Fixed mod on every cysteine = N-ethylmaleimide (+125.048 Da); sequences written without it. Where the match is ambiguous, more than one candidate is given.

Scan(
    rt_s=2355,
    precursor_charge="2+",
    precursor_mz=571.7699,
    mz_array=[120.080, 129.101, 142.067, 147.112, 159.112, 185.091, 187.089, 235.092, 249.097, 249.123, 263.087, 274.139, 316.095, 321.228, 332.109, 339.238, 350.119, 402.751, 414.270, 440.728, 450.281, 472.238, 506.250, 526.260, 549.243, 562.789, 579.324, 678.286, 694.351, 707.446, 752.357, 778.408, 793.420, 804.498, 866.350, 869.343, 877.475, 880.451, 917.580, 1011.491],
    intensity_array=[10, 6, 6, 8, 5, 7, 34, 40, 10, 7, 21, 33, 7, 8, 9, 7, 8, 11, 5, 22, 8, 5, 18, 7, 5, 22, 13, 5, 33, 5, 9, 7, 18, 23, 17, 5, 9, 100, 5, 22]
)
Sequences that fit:
#1 MMSVDEFRK, 0.99
Modifications: none
Formula: C48H79N13O15S2
Explained intensity: 56%
Bond coverage: 7 of 8
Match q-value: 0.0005
Protein: Putative N6-adenine methyltransferase-domain containing protein (FGENESH: predicted gene_10.313, A0A0K3CMB5)
Observed mass: 1141.525 Da
Residues the ladder does not order: F7-R8
Identified fragments: 147.112 = y1 | 450.281 = y3 | 579.324 = y4 | 694.351 = y5 | 793.420 = y6 | 880.451 = y7 | 440.728 = y7(2+) | 1011.491 = y8 | 506.250 = y8(2+) | 263.087 = b2 | 350.119 = b3 | 129.101 = y1-18 | 332.109 = b3-18 | 235.092 = a2 | 120.080 = Imm-F

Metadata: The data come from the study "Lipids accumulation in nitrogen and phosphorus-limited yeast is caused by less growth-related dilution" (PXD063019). Species in the dataset: Yarrowia lipolytica and Rhodotorula toruloides. Proteins were proteolysed with trypsin. Fragmentation was done with HCD.